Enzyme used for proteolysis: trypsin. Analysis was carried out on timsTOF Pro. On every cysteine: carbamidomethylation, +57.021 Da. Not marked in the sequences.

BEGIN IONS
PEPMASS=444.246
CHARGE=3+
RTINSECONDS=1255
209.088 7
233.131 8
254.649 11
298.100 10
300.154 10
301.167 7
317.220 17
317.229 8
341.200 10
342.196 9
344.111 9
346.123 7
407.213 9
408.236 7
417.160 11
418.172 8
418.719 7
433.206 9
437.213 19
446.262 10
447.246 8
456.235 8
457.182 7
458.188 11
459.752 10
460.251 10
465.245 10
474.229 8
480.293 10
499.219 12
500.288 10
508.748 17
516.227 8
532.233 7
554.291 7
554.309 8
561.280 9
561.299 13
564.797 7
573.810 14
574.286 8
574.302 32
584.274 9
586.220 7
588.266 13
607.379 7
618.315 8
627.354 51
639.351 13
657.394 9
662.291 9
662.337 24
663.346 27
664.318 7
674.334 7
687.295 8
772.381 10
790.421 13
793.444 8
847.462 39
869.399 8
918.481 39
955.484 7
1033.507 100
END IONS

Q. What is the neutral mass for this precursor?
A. From (m/z − 1.00728) × 3 we get 1329.716 Da.

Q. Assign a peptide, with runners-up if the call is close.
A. ALIDAGKTDEAVK
Estimated confidence: 99%

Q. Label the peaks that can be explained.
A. 300.154 is internal IDA | 317.220 is y3 | 346.123 is internal TDE | 417.160 is internal TDEA | 446.262 is y4 | 459.752 is y9^2 | 460.251 is y9^2 13C | 508.748 is y10-NH3^2 | 561.280 is y5 | 564.797 is y11-H2O^2 | 573.810 is y11^2 | 662.337 is y6 | 790.421 is y7 | 847.462 is y8 | 918.481 is y9 | 1033.507 is y10

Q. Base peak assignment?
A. m/z 1033.507: y10, the last 10 residues (DAGKTDEAVK), charge 1+.